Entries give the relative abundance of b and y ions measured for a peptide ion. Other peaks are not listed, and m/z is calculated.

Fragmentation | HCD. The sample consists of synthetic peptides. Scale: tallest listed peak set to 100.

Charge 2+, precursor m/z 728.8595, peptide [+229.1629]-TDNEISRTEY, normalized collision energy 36
  x:182.081 | i:9 | ion:y(1)
  x:311.124 | i:1 | ion:y(2)
  x:331.218 | i:10 | ion:b(1)
  x:412.171 | i:1 | ion:y(3)
  x:446.245 | i:54 | ion:b(2)
  x:523.277 | i:23 | ion:b(7)^2
  x:560.288 | i:24 | ion:b(3)
  x:568.273 | i:6 | ion:y(4)
  x:573.801 | i:6 | ion:b(8)^2
  x:638.323 | i:29 | ion:b(9)^2
  x:655.305 | i:11 | ion:y(5)
  x:689.330 | i:100 | ion:b(4)
  x:768.389 | i:27 | ion:y(6)
  x:802.414 | i:49 | ion:b(5)
  x:889.446 | i:19 | ion:b(6)
  x:897.431 | i:10 | ion:y(7)
  x:1011.474 | i:77 | ion:y(8)
  x:1126.501 | i:20 | ion:y(9)

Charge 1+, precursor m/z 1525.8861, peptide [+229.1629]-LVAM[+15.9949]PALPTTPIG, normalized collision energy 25
  x:286.176 | i:2 | ion:y(3)
  x:343.254 | i:2 | ion:b(1)
  x:442.323 | i:5 | ion:b(2)
  x:513.360 | i:6 | ion:b(3)
  x:585.324 | i:11 | ion:y(6)
  x:660.395 | i:27 | ion:b(4)
  x:698.408 | i:3 | ion:y(7)
  x:828.485 | i:17 | ion:b(6)
  x:866.498 | i:16 | ion:y(9)
  x:941.569 | i:100 | ion:b(7)
  x:1013.534 | i:3 | ion:y(10)
  x:1038.622 | i:1 | ion:b(8)
  x:1084.571 | i:1 | ion:y(11)
  x:1139.670 | i:7 | ion:b(9)
  x:1240.717 | i:26 | ion:b(10)
  x:1450.854 | i:6 | ion:b(12)

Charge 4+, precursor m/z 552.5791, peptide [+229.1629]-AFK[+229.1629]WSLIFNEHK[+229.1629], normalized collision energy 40
  x:257.171 | i:32 | ion:y(2)^2
  x:301.207 | i:6 | ion:b(1)
  x:321.692 | i:2 | ion:y(3)^2
  x:376.276 | i:83 | ion:y(1)
  x:378.714 | i:3 | ion:y(4)^2
  x:403.270 | i:19 | ion:b(3)^2
  x:448.276 | i:3 | ion:b(2)
  x:452.248 | i:2 | ion:y(5)^2
  x:496.310 | i:18 | ion:b(4)^2
  x:513.335 | i:42 | ion:y(2)
  x:539.826 | i:100 | ion:b(5)^2
  x:596.368 | i:100 | ion:b(6)^2
  x:642.377 | i:11 | ion:y(3)
  x:652.910 | i:50 | ion:b(7)^2
  x:726.444 | i:11 | ion:b(8)^2
  x:756.420 | i:14 | ion:y(4)
  x:783.466 | i:13 | ion:b(9)^2
  x:805.534 | i:2 | ion:b(3)
  x:847.987 | i:4 | ion:b(10)^2
  x:903.489 | i:11 | ion:y(5)
  x:991.613 | i:2 | ion:b(4)
  x:1016.573 | i:3 | ion:y(6)
  x:1078.645 | i:3 | ion:b(5)
  x:1191.729 | i:3 | ion:b(6)

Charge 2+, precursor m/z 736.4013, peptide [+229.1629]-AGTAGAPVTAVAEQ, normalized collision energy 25
  x:147.076 | i:100 | ion:y(1)
  x:276.119 | i:44 | ion:y(2)
  x:347.156 | i:52 | ion:y(3)
  x:446.225 | i:19 | ion:y(4)
  x:517.262 | i:7 | ion:y(5)
  x:530.314 | i:7 | ion:b(4)
  x:587.335 | i:4 | ion:b(5)
  x:618.309 | i:7 | ion:y(6)
  x:658.372 | i:89 | ion:b(6)
  x:814.430 | i:7 | ion:y(8)
  x:854.493 | i:33 | ion:b(8)
  x:955.541 | i:19 | ion:b(9)
  x:1026.578 | i:44 | ion:b(10)
  x:1125.646 | i:59 | ion:b(11)
  x:1196.684 | i:44 | ion:b(12)
  x:1325.726 | i:19 | ion:b(13)

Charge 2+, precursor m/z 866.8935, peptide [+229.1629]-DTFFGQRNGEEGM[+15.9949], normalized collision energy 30
  x:166.053 | i:12 | ion:y(1)
  x:223.075 | i:11 | ion:y(2)
  x:345.197 | i:100 | ion:b(1)
  x:446.245 | i:31 | ion:b(2)
  x:541.285 | i:28 | ion:b(7)^2
  x:593.313 | i:44 | ion:b(3)
  x:598.307 | i:15 | ion:b(8)^2
  x:626.817 | i:9 | ion:b(9)^2
  x:691.339 | i:58 | ion:b(10)^2
  x:740.382 | i:39 | ion:b(4)
  x:755.860 | i:79 | ion:b(11)^2
  x:784.371 | i:36 | ion:b(12)^2
  x:797.403 | i:15 | ion:b(5)
  x:925.462 | i:26 | ion:b(6)
  x:993.405 | i:10 | ion:y(9)
  x:1081.563 | i:7 | ion:b(7)
  x:1140.474 | i:7 | ion:y(10)
  x:1287.542 | i:4 | ion:y(11)
  x:1388.590 | i:7 | ion:y(12)

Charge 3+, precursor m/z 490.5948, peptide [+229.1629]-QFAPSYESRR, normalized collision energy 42
  x:120.081 | i:45 | ion:immonium F
  x:175.119 | i:54 | ion:y(1)
  x:209.630 | i:23 | ion:y(3)^2
  x:274.151 | i:3 | ion:y(4)^2
  x:331.220 | i:2 | ion:y(2)
  x:355.683 | i:5 | ion:y(5)^2
  x:358.229 | i:100 | ion:b(1)
  x:399.199 | i:2 | ion:y(6)^2
  x:418.252 | i:7 | ion:y(3)
  x:447.725 | i:19 | ion:y(7)^2
  x:483.244 | i:7 | ion:y(8)^2
  x:505.297 | i:78 | ion:b(2)
  x:547.295 | i:4 | ion:y(4)
  x:556.778 | i:6 | ion:y(9)^2
  x:576.334 | i:44 | ion:b(3)
  x:648.333 | i:3 | ion:b(9)^2
  x:673.387 | i:1 | ion:b(4)
  x:710.358 | i:3 | ion:y(5)
  x:760.419 | i:7 | ion:b(5)
  x:797.390 | i:3 | ion:y(6)
  x:894.443 | i:5 | ion:y(7)
  x:923.482 | i:2 | ion:b(6)
  x:965.480 | i:1 | ion:y(8)
  x:1052.525 | i:1 | ion:b(7)
  x:1112.548 | i:2 | ion:y(9)

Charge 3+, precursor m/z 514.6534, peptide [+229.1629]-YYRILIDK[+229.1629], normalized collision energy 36
  x:302.697 | i:3 | ion:y(3)^2
  x:356.703 | i:60 | ion:b(3)^2
  x:376.276 | i:100 | ion:y(1)
  x:393.234 | i:24 | ion:b(1)
  x:413.245 | i:8 | ion:b(4)^2
  x:469.787 | i:16 | ion:b(5)^2
  x:491.303 | i:99 | ion:y(2)
  x:493.832 | i:3 | ion:y(6)^2
  x:526.329 | i:11 | ion:b(6)^2
  x:556.297 | i:19 | ion:b(2)
  x:575.363 | i:12 | ion:y(7)^2
  x:583.842 | i:91 | ion:b(7)^2
  x:604.387 | i:71 | ion:y(3)
  x:712.398 | i:2 | ion:b(3)
  x:717.471 | i:33 | ion:y(4)
  x:825.482 | i:1 | ion:b(4)
  x:830.555 | i:18 | ion:y(5)
  x:938.566 | i:3 | ion:b(5)
  x:1051.650 | i:2 | ion:b(6)
  x:1166.677 | i:4 | ion:b(7)

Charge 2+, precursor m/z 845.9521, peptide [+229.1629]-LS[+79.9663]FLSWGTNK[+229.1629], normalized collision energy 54
  x:343.254 | i:100 | ion:b(1)
  x:376.276 | i:37 | ion:y(1)
  x:490.319 | i:20 | ion:y(2)
  x:591.366 | i:10 | ion:y(3)
  x:648.388 | i:13 | ion:y(4)
  x:834.467 | i:4 | ion:y(5)

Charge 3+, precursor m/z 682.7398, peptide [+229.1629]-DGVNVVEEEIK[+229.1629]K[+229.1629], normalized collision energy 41
  x:345.197 | i:39 | ion:b(1)
  x:367.270 | i:5 | ion:y(2)^2
  x:376.276 | i:45 | ion:y(1)
  x:402.219 | i:38 | ion:b(2)
  x:423.812 | i:16 | ion:y(3)^2
  x:488.334 | i:13 | ion:y(4)^2
  x:501.287 | i:39 | ion:b(3)
  x:552.855 | i:13 | ion:y(5)^2
  x:615.330 | i:100 | ion:b(4)
  x:617.376 | i:8 | ion:y(6)^2
  x:666.911 | i:13 | ion:y(7)^2
  x:714.398 | i:60 | ion:b(5)
  x:716.445 | i:5 | ion:y(8)^2
  x:733.534 | i:21 | ion:y(2)
  x:773.466 | i:9 | ion:y(9)^2
  x:813.467 | i:29 | ion:b(6)
  x:823.000 | i:2 | ion:y(10)^2
  x:835.972 | i:7 | ion:b(11)^2
  x:846.618 | i:11 | ion:y(3)
  x:851.511 | i:5 | ion:y(11)^2
  x:942.509 | i:21 | ion:b(7)
  x:975.660 | i:7 | ion:y(4)
  x:1071.552 | i:16 | ion:b(8)
  x:1104.703 | i:10 | ion:y(5)
  x:1200.595 | i:20 | ion:b(9)
  x:1233.745 | i:17 | ion:y(6)
  x:1313.679 | i:7 | ion:b(10)
  x:1332.814 | i:12 | ion:y(7)
  x:1431.882 | i:2 | ion:y(8)
  x:1545.925 | i:4 | ion:y(9)

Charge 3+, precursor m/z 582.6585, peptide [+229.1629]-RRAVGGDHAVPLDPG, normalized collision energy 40
  x:173.092 | i:87 | ion:y(2)
  x:288.119 | i:13 | ion:y(3)
  x:386.271 | i:2 | ion:b(1)
  x:413.764 | i:2 | ion:b(6)^2
  x:471.278 | i:100 | ion:b(7)^2
  x:539.807 | i:39 | ion:b(8)^2
  x:575.326 | i:49 | ion:b(9)^2
  x:624.860 | i:15 | ion:b(10)^2
  x:673.386 | i:3 | ion:b(11)^2
  x:729.928 | i:3 | ion:b(12)^2
  x:787.442 | i:7 | ion:b(13)^2
  x:826.521 | i:2 | ion:b(6)
  x:941.548 | i:4 | ion:b(7)